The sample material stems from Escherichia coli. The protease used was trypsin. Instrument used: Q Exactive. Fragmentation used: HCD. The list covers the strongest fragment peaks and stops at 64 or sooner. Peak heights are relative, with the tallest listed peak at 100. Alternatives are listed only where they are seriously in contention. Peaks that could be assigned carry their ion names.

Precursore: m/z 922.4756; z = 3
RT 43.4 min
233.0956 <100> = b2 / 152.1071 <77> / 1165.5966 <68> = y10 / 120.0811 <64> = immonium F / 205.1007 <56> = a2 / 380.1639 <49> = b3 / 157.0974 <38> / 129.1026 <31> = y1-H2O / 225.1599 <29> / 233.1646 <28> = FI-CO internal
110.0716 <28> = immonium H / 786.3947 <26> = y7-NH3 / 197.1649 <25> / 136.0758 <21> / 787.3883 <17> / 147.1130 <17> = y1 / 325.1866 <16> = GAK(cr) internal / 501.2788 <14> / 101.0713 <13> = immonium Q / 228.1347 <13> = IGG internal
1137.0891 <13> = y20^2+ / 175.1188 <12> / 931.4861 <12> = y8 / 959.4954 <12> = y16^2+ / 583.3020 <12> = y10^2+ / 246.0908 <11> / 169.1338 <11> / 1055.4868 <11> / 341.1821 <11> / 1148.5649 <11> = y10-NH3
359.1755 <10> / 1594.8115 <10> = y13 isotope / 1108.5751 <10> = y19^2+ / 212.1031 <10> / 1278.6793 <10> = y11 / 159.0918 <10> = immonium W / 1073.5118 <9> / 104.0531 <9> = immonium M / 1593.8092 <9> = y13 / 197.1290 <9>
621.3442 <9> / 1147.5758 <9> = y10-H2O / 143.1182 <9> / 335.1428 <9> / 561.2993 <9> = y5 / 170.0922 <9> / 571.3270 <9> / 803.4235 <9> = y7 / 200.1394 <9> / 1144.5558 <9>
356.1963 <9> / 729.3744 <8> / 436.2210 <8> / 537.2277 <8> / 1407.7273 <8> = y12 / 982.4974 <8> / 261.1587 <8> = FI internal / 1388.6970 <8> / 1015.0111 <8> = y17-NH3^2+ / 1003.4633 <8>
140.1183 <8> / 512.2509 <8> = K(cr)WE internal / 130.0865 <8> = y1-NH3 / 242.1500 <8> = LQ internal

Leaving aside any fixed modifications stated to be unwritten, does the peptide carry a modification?
Yes, namely crotonylation on K11.

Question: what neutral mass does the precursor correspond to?
(m/z − 1.00728) × 3 = 2764.405 Da.

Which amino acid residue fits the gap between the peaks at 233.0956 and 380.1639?
The observed gap, 147.0683, agrees with the residue mass of phenylalanine (F), 147.0684.

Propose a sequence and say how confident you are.
TMFIGGLQGAK(cr)WEIPHQEIQNATK
Probability correct: 0.99

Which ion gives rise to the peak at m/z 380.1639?
The peak at m/z 380.1639 is the ion b3, which here means the first 3 residues (TMF), charge 1+.

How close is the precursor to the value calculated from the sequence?
m/z (calc) = 922.4742; error = +1.6 ppm.